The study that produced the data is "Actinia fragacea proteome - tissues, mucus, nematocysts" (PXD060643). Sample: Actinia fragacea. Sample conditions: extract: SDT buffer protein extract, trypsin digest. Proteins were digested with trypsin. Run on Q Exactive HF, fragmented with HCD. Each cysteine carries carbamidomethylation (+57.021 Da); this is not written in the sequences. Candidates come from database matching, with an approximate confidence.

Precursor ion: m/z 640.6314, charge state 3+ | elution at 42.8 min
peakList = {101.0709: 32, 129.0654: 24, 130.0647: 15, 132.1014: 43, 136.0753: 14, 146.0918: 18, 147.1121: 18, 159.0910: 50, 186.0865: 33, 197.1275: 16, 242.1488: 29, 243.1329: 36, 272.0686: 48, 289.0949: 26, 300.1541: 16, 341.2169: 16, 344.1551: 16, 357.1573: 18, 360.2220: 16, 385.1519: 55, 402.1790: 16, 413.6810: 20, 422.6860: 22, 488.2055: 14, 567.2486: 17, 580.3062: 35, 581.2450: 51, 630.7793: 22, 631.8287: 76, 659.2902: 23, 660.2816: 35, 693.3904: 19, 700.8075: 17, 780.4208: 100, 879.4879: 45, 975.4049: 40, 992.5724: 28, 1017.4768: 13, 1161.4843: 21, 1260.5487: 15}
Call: DGVHHNPSMWVGTNAGQI
Reliability: good
Modified residues: none; Chemical formula: C82H122N26O26S; Calculated mass: 1918.8744 Da; Precursor error: -1.1 ppm; Matched intensity: 43%; Cleavages seen: 7 of 17; Protein: Lethal(2) giant larvae protein homolog 1-like isoform X1 (LOC116296285, A0A6P8I5D4); Protein positions: 713-730; Observed mass: 1918.872 Da; Peptide ends: one end was not made by the enzyme
Ions assigned:
  132.1014 y1
  660.2816 b6
  422.6860 b8^2+
  975.4049 b9
  488.2055 b9^2+
  1161.4843 b10
  581.2450 b10^2+
  1260.5487 b11
  630.7793 b11^2+
  659.2902 b12^2+
  242.1488 y2-H2O
  243.1329 y2-NH3
  300.1541 y3-NH3
  413.6810 b8-H2O^2+
  700.8075 b13-H2O^2+
  344.1551 internal GTNA
  101.0709 Imm-Q
  159.0910 Imm-W